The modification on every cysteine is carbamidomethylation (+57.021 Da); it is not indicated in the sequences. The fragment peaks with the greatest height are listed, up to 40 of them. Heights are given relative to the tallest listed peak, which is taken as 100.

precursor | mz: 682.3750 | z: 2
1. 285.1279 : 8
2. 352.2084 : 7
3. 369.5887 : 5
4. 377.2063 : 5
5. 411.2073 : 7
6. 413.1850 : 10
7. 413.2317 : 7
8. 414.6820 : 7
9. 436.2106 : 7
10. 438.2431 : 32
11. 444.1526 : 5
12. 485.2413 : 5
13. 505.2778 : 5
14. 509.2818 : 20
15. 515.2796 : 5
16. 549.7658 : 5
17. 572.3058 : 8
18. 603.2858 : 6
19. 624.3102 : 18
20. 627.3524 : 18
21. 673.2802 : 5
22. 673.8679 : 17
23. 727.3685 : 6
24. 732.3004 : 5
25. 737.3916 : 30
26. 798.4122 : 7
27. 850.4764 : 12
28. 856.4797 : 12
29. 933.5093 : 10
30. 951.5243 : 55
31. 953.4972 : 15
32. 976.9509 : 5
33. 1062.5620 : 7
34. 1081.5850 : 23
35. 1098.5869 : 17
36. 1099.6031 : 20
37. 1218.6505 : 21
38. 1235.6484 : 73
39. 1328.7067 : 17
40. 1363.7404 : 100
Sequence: KHFTILDAPGHK
How sure: 99%
Formula: C63H98N18O16 | Theoretical neutral mass: 1362.7408 Da | Precursor error: -3.9 ppm | Share of listed intensity explained: 64% | Bond coverage: 8 of 11 | Order taken from the database: P9-K12
Marked peaks:
1. 285.1279 : 8 ?
2. 352.2084 : 7 ?
3. 369.5887 : 5 ?
4. 377.2063 : 5 ?
5. 411.2073 : 7 ?
6. 413.1850 : 10 ?
7. 413.2317 : 7 b3
8. 414.6820 : 7 ?
9. 436.2106 : 7 ?
10. 438.2431 : 32 y4
11. 444.1526 : 5 ?
12. 485.2413 : 5 ?
13. 505.2778 : 5 ?
14. 509.2818 : 20 y5
15. 515.2796 : 5 ?
16. 549.7658 : 5 ?
17. 572.3058 : 8 ?
18. 603.2858 : 6 ?
19. 624.3102 : 18 y6
20. 627.3524 : 18 b5
21. 673.2802 : 5 ?
22. 673.8679 : 17 prec-17^2+
23. 727.3685 : 6 ?
24. 732.3004 : 5 ?
25. 737.3916 : 30 y7
26. 798.4122 : 7 ?
27. 850.4764 : 12 y8
28. 856.4797 : 12 ?
29. 933.5093 : 10 y9-18
30. 951.5243 : 55 y9
31. 953.4972 : 15 ?
32. 976.9509 : 5 ?
33. 1062.5620 : 7 b10-18
34. 1081.5850 : 23 ?
35. 1098.5869 : 17 y10
36. 1099.6031 : 20 ?
37. 1218.6505 : 21 ?
38. 1235.6484 : 73 y11
39. 1328.7067 : 17 ?
40. 1363.7404 : 100 prec

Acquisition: The sample material stems from Mus musculus. Sample details: material: sperm from caudal epididymis; time: 8 weeks old; multiplexed genotypes: Tmem232 knockout and wild type. The digest was prepared with trypsin. Spectrometer: timsTOF Pro. Peaks come from MaxQuant's processed lists, in which most multiply charged fragments are given as 1+.